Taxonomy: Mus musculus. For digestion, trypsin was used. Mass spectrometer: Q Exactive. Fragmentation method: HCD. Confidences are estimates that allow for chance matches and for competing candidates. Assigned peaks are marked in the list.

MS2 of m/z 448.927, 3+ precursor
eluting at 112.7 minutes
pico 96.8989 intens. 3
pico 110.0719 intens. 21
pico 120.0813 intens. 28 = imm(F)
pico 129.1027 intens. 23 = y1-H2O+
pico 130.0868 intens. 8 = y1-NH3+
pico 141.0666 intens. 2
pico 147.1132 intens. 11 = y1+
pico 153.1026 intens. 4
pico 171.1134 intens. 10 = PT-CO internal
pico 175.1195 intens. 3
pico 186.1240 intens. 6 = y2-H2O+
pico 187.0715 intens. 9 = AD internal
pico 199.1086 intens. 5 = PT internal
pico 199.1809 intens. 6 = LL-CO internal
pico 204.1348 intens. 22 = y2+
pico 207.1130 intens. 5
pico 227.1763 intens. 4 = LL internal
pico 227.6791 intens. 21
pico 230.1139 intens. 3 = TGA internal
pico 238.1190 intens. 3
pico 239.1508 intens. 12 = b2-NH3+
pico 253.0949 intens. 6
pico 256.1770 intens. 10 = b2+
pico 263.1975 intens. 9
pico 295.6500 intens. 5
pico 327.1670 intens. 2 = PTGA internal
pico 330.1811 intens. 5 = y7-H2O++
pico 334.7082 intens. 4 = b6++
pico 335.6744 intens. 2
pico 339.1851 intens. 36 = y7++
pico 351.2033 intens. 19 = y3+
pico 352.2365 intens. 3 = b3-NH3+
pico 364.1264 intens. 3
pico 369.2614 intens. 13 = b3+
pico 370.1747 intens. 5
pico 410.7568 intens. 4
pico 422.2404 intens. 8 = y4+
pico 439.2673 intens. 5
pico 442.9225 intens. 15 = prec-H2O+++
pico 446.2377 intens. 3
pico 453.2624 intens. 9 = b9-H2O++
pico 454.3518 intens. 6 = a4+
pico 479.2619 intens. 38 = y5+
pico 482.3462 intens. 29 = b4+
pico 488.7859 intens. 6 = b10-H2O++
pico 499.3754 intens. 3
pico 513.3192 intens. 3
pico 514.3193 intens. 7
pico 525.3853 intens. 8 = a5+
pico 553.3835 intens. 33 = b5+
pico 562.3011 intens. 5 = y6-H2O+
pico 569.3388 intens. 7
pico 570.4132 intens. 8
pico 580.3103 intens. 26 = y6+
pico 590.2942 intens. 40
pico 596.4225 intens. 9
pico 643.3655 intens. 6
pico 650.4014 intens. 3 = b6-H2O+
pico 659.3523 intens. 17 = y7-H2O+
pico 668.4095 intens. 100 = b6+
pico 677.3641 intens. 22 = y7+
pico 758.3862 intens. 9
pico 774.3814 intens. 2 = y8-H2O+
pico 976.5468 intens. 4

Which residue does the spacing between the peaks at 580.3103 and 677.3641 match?
They sit 97.0538 apart, and that matches proline (P) (residue mass 97.0528).

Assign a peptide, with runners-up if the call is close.
- VRLLADPTGAFGK 99%

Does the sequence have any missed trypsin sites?
The chain stayed uncut after R2, which makes 1.

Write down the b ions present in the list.
b2, b3, b4, b5 and b6.